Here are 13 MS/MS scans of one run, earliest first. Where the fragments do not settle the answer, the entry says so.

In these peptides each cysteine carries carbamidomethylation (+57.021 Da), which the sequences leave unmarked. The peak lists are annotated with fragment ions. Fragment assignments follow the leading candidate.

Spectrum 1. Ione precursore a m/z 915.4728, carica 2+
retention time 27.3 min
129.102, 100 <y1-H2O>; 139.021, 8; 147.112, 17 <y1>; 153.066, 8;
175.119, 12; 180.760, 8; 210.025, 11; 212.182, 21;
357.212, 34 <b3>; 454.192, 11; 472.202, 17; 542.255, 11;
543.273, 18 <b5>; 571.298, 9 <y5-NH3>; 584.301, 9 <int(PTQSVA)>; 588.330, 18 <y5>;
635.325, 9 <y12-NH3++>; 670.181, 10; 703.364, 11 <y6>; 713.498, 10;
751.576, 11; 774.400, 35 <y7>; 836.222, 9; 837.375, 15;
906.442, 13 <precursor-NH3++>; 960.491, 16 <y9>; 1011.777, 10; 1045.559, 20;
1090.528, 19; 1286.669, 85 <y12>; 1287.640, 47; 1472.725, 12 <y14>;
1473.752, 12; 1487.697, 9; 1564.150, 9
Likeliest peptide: VKEGEPTQSVADQEAIK at M+1 - strong, 90%
Mods: none
Molecular formula: C77H129N21O30

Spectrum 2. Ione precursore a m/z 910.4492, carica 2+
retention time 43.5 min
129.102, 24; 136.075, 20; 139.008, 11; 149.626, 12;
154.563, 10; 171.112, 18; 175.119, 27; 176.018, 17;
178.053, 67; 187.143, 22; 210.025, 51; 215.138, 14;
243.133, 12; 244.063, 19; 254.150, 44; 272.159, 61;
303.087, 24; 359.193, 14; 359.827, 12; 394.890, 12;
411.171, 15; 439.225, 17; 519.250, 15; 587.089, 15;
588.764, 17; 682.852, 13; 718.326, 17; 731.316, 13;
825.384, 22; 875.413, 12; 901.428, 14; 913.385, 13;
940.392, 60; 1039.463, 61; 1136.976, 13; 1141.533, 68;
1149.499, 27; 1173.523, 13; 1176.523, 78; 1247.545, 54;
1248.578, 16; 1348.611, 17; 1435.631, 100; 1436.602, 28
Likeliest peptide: no reliable match

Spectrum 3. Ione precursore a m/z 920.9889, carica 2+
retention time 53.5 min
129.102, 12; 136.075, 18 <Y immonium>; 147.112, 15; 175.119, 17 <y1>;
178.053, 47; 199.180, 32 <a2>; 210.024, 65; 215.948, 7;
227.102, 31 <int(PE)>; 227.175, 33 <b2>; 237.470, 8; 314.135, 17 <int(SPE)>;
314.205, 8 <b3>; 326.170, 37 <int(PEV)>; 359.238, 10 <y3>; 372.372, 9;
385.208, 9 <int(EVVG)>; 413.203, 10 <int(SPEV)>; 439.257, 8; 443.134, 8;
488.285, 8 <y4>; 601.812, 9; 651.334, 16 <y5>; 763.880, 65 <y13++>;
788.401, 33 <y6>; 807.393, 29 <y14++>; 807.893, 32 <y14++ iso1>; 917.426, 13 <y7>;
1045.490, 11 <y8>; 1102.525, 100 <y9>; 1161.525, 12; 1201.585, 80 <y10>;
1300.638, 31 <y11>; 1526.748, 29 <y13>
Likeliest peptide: ILSPEVVGQEHYEIAR at M+1 - very strong, 99%
Mods: none
Molecular formula: C82H130N22O26

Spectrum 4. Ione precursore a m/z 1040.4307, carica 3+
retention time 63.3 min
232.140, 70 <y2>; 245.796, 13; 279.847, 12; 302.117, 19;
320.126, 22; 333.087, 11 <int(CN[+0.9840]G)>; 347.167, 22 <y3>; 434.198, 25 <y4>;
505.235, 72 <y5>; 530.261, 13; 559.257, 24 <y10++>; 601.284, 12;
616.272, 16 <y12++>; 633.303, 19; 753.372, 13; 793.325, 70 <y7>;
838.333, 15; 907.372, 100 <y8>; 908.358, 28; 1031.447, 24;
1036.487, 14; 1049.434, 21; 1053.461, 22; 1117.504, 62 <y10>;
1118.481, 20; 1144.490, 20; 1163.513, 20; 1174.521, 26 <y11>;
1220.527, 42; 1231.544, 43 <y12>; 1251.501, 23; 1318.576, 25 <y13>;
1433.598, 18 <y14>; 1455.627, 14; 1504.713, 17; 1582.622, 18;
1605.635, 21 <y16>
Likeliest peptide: TSM[+15.9949]ICAGGDGVISSCN[+0.9840]GDSGGPLNCQASDGR at M+2 - moderate, 70%; or TSM[+15.9949]ICAGGDGVISSCNGDSGGPLNCQASDGR at M+3 - very weak, 20%
The 1 Da shift has two readings: isotope or deamidation.

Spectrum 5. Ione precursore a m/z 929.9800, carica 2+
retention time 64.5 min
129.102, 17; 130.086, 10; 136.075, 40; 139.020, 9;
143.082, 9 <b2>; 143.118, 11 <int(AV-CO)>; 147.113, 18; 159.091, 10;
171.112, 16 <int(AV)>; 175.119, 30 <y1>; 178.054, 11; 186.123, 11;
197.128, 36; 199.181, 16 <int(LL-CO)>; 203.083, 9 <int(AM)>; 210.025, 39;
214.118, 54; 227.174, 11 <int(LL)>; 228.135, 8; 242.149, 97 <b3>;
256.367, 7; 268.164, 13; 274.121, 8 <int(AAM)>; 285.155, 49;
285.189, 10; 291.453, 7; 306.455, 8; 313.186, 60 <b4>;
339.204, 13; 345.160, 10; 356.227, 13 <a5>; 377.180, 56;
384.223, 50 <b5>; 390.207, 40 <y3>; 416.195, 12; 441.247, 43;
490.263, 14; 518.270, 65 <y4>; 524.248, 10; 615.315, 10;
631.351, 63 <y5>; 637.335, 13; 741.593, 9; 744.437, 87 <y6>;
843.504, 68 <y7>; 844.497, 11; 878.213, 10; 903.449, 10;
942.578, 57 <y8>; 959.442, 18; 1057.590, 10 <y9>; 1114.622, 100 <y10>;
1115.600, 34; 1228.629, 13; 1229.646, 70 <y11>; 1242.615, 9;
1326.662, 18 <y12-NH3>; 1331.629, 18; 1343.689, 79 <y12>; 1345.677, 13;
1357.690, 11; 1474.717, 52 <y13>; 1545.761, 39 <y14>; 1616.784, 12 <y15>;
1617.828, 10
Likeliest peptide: AAVAAMNN[+0.9840]GDVVLLQNTR at M+1 - strong, 90%
Mods: deamidation on N8
Molecular formula: C77H132N24O27S

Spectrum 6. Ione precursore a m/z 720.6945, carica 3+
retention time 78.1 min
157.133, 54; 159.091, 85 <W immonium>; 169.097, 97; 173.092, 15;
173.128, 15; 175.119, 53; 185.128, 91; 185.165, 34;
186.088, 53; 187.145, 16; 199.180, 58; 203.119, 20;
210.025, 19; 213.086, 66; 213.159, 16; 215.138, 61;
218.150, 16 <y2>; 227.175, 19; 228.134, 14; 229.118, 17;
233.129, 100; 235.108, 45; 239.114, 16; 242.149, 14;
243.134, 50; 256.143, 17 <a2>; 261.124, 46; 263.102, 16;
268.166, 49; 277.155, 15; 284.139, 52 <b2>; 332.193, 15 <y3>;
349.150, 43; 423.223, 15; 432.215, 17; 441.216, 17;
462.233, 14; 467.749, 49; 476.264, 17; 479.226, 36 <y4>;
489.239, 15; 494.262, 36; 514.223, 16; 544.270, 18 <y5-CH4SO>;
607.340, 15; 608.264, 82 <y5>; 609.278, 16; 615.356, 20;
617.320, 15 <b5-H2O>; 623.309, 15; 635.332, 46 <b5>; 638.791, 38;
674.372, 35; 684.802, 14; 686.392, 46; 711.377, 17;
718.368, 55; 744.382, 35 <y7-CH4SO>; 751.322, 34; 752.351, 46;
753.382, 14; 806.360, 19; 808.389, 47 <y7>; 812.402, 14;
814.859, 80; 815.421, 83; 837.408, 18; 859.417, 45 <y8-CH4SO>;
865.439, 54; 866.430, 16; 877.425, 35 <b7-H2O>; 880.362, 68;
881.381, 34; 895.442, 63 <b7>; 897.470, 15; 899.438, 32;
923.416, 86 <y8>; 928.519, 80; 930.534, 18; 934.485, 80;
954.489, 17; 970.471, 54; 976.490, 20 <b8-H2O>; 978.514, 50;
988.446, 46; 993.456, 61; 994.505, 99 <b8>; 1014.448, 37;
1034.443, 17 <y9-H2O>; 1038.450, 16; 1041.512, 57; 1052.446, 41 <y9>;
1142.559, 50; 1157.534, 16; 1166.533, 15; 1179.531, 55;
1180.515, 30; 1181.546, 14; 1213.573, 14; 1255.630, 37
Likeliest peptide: WPHTIPYVLEDSLEM[+15.9949]NAK at M+1 - very strong, 99%
Mods: oxidation on M15
Molecular formula: C98H147N23O30S

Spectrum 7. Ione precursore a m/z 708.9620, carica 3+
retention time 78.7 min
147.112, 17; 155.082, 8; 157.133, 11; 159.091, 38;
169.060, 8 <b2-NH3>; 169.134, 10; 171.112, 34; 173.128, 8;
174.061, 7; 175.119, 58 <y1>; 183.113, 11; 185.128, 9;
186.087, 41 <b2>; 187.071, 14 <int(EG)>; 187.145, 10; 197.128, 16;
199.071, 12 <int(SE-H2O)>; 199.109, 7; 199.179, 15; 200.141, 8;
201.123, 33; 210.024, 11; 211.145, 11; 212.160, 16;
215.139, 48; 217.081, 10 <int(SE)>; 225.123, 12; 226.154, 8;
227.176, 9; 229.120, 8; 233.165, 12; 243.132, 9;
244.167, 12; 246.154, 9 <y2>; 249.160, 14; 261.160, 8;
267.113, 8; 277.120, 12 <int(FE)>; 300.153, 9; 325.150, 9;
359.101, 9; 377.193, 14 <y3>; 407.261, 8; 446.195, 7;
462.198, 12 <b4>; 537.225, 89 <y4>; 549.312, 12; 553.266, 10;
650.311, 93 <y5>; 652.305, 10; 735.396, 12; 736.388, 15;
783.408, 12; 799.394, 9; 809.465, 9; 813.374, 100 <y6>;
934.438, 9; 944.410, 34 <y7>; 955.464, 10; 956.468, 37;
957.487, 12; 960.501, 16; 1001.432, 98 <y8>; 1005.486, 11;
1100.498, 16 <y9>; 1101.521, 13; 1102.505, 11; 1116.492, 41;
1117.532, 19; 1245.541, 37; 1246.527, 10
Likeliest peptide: ANFEGECSEVGMYLCMAR at M+1 - very strong, 99%
Mods: only the fixed ones
Molecular formula: C87H134N24O30S4

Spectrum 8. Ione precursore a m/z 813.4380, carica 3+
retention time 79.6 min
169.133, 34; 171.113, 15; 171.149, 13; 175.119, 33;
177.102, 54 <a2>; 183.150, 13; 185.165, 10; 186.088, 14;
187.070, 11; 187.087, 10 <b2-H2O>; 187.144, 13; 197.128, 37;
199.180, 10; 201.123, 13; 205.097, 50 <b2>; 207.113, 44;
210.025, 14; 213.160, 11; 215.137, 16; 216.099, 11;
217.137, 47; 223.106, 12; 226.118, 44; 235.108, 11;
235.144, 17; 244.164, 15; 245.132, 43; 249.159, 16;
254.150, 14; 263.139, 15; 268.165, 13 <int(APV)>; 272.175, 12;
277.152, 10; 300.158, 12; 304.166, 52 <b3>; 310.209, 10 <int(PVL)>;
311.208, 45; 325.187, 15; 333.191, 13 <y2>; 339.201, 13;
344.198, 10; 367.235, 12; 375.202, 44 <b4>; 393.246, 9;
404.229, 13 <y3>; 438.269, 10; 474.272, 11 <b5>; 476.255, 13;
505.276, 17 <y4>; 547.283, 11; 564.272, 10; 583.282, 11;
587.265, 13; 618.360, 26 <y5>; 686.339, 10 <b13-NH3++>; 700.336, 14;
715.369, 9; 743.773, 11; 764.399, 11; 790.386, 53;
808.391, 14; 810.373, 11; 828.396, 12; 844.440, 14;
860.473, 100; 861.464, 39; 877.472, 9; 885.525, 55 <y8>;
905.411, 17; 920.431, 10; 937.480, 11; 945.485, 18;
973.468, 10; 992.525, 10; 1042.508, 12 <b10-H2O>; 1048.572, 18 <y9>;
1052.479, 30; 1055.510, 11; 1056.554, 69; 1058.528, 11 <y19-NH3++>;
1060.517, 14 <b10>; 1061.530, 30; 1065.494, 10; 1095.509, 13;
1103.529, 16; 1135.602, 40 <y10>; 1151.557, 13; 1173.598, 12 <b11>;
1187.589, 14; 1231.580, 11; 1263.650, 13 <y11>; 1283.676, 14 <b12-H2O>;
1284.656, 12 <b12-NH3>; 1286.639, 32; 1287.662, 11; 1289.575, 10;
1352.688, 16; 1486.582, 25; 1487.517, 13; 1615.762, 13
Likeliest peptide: GFVAVKPNCSIQSYAPVLTAWK at M+2 - very strong, 98%
Mods: only the fixed ones
Molecular formula: C113H174N28O30S

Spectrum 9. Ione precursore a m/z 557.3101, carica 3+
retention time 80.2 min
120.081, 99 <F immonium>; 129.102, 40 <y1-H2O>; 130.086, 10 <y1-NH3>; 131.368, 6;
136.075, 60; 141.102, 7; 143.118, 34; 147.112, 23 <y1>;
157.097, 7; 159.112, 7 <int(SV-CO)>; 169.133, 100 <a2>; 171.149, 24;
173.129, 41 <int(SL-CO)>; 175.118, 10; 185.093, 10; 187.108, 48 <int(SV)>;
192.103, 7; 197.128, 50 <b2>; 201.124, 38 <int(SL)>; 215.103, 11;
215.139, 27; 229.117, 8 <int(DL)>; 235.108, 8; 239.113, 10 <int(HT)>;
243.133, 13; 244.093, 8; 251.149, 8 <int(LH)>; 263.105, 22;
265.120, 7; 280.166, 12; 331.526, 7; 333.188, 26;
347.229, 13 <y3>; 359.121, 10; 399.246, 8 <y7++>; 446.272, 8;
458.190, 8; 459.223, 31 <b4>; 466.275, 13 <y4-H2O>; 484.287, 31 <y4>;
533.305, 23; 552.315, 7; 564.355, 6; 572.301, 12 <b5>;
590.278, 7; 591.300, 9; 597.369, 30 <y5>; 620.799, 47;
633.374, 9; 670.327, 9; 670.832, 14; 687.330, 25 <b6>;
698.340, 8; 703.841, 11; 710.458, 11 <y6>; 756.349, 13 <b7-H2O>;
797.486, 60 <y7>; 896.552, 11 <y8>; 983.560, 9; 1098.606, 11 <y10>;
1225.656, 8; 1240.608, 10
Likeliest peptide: PVFDLDSVSLLHTVK - very strong, 99%
Mods: none
Molecular formula: C77H124N18O23

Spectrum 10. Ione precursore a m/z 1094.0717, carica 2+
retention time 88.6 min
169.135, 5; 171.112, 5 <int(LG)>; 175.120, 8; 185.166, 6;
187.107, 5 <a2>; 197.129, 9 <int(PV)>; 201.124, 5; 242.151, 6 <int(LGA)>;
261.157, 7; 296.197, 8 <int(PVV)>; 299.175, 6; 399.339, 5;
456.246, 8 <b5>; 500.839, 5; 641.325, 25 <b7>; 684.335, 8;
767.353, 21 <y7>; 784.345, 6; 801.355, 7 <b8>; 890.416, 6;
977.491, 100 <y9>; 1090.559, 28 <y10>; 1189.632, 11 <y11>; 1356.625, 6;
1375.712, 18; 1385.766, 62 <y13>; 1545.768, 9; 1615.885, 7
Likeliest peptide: DVLGANACPVVIPIGAEESFK at M+1 - strong, 90%
Mods: only the fixed ones
Molecular formula: C97H156N24O31S

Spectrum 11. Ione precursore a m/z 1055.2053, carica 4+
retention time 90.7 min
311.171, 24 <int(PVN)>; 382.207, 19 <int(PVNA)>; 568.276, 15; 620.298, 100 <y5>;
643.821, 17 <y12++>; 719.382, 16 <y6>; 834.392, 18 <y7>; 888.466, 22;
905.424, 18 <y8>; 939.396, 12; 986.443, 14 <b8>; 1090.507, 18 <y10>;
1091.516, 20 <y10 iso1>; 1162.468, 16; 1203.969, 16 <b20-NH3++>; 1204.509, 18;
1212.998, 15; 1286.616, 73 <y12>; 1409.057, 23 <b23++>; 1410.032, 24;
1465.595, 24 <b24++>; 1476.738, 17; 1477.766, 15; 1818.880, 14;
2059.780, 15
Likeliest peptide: KDVTYSYEDGDLYHFMDNETYDDIPVNAADVPDNFK at M+2 - weak, 45%; or KDVTYSYEDGDLYHFMDN[+0.9840]ETYDDIPVNAADVPDNFK at M+1 - very weak, 15%; or something else - weak, 40%
The 1 Da shift has two readings: isotope or deamidation.

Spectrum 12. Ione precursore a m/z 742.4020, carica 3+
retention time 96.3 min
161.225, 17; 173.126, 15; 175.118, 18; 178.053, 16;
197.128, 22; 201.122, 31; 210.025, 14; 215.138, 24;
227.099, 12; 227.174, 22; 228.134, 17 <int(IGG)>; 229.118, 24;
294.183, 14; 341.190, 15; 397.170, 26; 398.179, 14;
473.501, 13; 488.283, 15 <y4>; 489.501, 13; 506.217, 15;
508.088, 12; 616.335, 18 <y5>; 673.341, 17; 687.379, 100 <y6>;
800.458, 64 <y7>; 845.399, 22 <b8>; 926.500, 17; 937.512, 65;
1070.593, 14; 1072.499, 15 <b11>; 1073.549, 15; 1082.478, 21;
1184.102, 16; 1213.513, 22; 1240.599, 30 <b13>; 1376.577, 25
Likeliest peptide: YGGFYLGSIGGPAAILAQNNIK at M+1 - strong, 90%
Mods: none
Molecular formula: C103H158N26O29

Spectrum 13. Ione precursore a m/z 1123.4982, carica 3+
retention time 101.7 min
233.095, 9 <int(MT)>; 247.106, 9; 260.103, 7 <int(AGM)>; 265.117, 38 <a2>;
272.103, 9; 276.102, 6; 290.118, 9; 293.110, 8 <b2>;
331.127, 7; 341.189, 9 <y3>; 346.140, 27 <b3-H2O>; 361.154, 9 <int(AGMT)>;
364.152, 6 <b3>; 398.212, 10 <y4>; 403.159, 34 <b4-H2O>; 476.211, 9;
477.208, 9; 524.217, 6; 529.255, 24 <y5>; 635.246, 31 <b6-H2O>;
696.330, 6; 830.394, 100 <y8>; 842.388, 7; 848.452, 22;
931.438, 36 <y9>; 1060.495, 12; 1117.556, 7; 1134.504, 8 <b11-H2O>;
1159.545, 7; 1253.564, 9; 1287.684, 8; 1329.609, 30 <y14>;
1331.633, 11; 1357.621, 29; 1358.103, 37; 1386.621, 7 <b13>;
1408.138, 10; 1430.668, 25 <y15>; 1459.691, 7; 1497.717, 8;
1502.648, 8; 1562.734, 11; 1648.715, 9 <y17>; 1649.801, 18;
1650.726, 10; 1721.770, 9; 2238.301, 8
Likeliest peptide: EYAGMTPLGMTFSEMASMTGGGVQTPGFMGHGK at M+3 - strong, 85%; or something else - very weak, 15%
Mods: none
Molecular formula: C144H221N37O46S5

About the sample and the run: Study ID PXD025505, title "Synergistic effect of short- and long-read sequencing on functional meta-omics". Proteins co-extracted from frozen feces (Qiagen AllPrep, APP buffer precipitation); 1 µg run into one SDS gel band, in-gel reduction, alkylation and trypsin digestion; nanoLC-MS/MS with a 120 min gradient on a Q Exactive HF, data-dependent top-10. Protease: trypsin. Acquisition instrument: Q Exactive HF.